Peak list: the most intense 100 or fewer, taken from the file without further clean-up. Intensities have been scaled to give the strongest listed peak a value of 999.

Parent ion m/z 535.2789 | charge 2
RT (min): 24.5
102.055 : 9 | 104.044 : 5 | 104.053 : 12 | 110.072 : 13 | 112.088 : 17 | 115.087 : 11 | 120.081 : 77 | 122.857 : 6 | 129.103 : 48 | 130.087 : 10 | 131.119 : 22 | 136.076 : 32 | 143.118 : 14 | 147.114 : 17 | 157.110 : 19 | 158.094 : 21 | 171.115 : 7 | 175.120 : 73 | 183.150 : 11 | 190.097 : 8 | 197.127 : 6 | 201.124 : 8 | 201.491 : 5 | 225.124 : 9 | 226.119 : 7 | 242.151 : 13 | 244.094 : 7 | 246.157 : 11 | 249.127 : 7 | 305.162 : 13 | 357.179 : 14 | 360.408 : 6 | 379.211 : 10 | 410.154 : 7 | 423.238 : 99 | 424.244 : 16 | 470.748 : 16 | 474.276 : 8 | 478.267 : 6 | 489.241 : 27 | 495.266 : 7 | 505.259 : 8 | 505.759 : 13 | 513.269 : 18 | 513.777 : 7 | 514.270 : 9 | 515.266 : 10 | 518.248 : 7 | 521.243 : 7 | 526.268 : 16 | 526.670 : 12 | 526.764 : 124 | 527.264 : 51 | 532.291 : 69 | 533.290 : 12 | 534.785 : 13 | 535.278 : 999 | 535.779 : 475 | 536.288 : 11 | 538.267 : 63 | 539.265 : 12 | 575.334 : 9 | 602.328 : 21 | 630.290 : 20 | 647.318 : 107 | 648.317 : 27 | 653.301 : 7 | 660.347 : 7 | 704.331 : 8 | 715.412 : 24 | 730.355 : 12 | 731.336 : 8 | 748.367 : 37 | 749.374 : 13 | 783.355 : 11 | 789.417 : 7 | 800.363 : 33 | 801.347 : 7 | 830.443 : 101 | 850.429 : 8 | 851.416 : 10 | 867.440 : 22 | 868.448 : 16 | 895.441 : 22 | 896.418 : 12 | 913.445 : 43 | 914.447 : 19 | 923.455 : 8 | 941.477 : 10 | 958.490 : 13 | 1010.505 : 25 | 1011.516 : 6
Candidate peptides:
1. RLFDDTFR [99%]
Modified residues: none
Calculated monoisotopic mass: 1068.5352 Da
Intensity explained: 77%
Cleavages seen: 6 of 7
Protein match: Hsp20/alpha crystallin family protein (C3Y92_06030, A0A4V0YQM5)
Cleavage: one end was not made by the enzyme
Order not shown by the fragments: F3-D4
Explained peaks: imm(R-NH3) (112.088); imm(F) (120.081); y1-H2O (157.110); y1-NH3 (158.094); y1 (175.120); int(TF) (249.127); y2-NH3 (305.162); y3 (423.238); y3 iso1 (424.244); b4-NH3 (515.266); y4-NH3 (521.243); prec-H2O++ (526.268); prec-NH3++ (526.764); prec-NH3++ iso1 (527.264); b4 (532.291); b4 iso1 (533.290); prec++ (535.278); prec++ iso1 (535.779); y4 (538.267); y4 iso1 (539.265); b5-NH3 (630.290); b5 (647.318); b5 iso1 (648.317); b6-H2O (730.355); b6-NH3 (731.336); b6 (748.367); b6 iso1 (749.374); y6 (800.363); a7 (867.440); a7 iso1 (868.448); b7 (895.441); y7-NH3 (896.418); y7 (913.445); y7 iso1 (914.447)

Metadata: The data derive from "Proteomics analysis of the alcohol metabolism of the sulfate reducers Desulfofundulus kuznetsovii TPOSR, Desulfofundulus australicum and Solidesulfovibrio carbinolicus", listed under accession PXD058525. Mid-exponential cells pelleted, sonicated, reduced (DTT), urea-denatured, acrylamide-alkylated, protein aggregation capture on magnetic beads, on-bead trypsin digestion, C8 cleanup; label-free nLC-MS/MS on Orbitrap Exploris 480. Conditions of this sample: material: cells; genotype: wild type; treatment: electron donor: methanol; dose: 20 mM; medium: sulfate basal medium with cobalt and vitamin B12; time: mid-exponential phase. The digest was prepared with trypsin. Instrument and fragmentation method: Orbitrap Exploris 480, HCD.